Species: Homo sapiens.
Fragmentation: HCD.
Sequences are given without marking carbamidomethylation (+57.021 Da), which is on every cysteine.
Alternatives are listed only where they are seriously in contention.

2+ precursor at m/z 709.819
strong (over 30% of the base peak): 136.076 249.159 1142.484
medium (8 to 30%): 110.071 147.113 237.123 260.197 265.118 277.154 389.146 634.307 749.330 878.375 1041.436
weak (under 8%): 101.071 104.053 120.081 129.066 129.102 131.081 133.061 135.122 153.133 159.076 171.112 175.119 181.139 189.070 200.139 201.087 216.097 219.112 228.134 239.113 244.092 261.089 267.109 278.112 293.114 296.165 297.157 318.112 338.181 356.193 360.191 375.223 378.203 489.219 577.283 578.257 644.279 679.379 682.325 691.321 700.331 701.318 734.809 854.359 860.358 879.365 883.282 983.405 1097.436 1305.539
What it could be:
1. LYTYEDGSDDLK (confidence 99%)
PTMs: none | Molecular formula: C62H91N13O25 | Bonds covered: 10 of 11 | Organism: Homo sapiens | Observed mass: 1417.623 Da
Fragment ions: y1 147.113, y2 260.197, y3 375.223, y5 577.283, y6 634.307, y7 749.330, y8 878.375, y9 1041.436, y10 1142.484, y11 1305.539, b2 277.154, b3 378.203, y1-18 129.102, y8-18 860.358, b3-18 360.191, a2 249.159, int(YT-28) 237.123, int(YT) 265.118, int(YE) 293.114, imm Y 136.076